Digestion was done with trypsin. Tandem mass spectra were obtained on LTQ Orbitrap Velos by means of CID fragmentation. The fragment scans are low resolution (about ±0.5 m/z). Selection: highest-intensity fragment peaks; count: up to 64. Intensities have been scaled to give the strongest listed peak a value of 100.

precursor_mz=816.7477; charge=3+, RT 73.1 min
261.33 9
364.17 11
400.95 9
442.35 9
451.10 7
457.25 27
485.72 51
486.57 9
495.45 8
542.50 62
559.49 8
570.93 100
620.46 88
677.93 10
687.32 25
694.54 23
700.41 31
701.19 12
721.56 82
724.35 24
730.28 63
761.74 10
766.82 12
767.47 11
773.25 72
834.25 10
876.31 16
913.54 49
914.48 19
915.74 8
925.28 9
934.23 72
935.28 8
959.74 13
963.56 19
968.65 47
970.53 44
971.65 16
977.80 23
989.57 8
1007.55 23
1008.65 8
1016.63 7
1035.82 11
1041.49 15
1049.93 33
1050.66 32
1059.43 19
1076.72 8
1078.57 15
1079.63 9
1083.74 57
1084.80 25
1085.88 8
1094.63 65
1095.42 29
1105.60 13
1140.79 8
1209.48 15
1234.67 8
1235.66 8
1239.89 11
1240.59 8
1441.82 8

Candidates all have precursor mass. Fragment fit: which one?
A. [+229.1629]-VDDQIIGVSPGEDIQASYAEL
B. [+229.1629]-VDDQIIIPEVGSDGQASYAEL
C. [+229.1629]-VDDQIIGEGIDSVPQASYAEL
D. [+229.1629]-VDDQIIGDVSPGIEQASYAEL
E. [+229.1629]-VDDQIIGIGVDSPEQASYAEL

E ([+229.1629]-VDDQIIGIGVDSPEQASYAEL). Looking at matched b and y ions, we get 6 for A, 5 for B, 7 for C, 7 for D and 13 for E.

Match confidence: 99%
Fragment ions: 570.93 [b9²⁺] | 620.46 [b10²⁺] | 721.56 [b12²⁺] | 934.23 [b16²⁺] | 1094.63 [y10 or b19²⁺] | 542.50 [b8²⁺] | 1083.74 [b8] | 913.54 [b6] | 968.65 [b17-H2O²⁺] | 970.53 [b7] | 1049.93 [b18-H2O²⁺] | 687.32 [b4] | 1084.80 [b8 iso1] | 977.80 [b17²⁺] | 1007.55 [y9] | 1059.43 [b18²⁺] | 914.48 [b6 iso1] | 971.65 [b7 iso1] | 1209.48 [y11] | 1239.89 [b10] | 677.93 [b11²⁺] | 261.33 [y2] | 400.95 [b5²⁺] | 925.28 [b16-H2O²⁺] | 1008.65 [y9 iso1] | 1441.82 [b12] | 495.45 [y4] | 1140.79 [b9] | 989.57 [y9-H2O] | 559.49 [b3] | 1076.72 [y10-H2O]